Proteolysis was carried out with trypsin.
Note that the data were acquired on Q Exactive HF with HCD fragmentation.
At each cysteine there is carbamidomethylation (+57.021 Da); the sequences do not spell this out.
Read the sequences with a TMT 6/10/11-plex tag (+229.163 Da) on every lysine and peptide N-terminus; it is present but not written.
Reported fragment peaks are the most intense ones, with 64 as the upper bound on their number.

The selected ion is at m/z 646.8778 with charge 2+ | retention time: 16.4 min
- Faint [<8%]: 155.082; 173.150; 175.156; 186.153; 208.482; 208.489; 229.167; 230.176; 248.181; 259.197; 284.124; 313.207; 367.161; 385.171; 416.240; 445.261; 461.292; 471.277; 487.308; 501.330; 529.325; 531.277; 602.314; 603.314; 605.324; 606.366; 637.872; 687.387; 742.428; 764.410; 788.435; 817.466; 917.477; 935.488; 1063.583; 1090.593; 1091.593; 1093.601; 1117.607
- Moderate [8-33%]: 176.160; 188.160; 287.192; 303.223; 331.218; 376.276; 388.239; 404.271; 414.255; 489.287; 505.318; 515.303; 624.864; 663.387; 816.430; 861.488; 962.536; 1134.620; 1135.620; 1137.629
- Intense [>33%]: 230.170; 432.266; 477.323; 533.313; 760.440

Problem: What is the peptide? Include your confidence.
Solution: TTTPGETK (0.99)

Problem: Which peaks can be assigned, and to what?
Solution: internal-PG 155.082; tag ion 230.170; internal-PGE 284.124; a1 303.223; b1 331.218; y1 376.276; internal-TPGE 385.171; a2 404.271; b2-H2O 414.255; b2 432.266; y2 477.323; a3 505.318; b3-H2O 515.303; b3 533.313; y3 606.366; p-H2O++ 637.872; y4 663.387; b5 687.387; y5-H2O 742.428; y5 760.440; a6 788.435; b6 816.430; y6 861.488; b7 917.477; y7 962.536

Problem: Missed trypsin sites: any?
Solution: There are none.

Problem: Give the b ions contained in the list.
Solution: b1, b2, b3, b5, b6 and b7.

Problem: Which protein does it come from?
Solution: Armadillo repeat-containing protein 1 (ARMC1, Q9NVT9), residues 93 to 100.

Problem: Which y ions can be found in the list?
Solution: y1, y2, y3, y4, y5, y6 and y7.